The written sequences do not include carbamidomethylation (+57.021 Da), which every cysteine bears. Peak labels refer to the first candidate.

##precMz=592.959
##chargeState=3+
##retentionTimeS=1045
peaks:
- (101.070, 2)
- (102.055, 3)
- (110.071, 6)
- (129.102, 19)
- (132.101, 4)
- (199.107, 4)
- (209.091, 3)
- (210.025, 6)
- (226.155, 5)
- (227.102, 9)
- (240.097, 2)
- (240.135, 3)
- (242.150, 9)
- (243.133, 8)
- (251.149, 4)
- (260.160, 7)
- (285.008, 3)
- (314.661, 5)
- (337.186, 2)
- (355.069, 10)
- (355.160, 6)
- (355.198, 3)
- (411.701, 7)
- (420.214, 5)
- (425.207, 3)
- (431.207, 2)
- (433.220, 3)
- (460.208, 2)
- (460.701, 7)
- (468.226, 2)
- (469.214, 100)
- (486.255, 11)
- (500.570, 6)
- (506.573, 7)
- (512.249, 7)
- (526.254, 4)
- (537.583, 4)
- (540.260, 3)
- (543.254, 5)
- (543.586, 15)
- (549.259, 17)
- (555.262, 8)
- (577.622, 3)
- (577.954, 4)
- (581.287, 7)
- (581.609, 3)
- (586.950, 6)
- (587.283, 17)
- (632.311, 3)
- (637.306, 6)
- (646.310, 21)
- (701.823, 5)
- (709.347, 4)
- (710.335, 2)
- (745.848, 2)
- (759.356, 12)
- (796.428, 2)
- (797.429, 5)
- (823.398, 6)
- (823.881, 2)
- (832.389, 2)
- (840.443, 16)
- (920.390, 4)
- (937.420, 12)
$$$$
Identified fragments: {"immonium Q": 101.070, "immonium E": 102.055, "immonium H": 110.071, "y_1": 132.101, "internal-EP-28": 199.107, "internal-EP-18": 209.091, "internal-PK": 226.155, "internal-EP": 227.102, "y_2-18": 242.150, "y_2-17": 243.133, "y_2": 260.160, "b_5^2": 314.661, "internal-PKE-18": 337.186, "internal-PEQ": 355.160, "internal-PKE": 355.198, "b_7^2": 411.701, "b_8-18^2": 460.208, "b_8-17^2": 460.701, "b_8^2": 469.214, "y_4": 486.255, "parent-18^3": 586.950, "parent-17^3": 587.283, "b_11-18^2": 637.306, "b_11^2": 646.310, "internal-PKEPEQ": 709.347, "b_13^2": 759.356, "y_7": 840.443, "b_8-17": 920.390, "b_8": 937.420}
Putative peptide: RRGEEGHDPKEPEQL
Match probability: 0.90
Other possibilities: none close
PTMs: none
Source protein: Heterogeneous nuclear ribonucleoprotein A3 (HNRNPA3, P51991)
Organism: Homo sapiens
Measured neutral mass: 1775.855 Da
Termini: one end was not made by the enzyme

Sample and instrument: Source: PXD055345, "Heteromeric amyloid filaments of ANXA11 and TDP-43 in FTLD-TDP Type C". Taxonomy: Homo sapiens. Sample details: material: prefrontal cortex, sarkosyl-insoluble filament extract; clinical group: FTLD-TDP type C; extract: sarkosyl-insoluble, chymotrypsin digest; fraction: 1. Enzymatic digestion was performed using chymotrypsin. Note that the data were acquired on Q Exactive Plus with HCD fragmentation.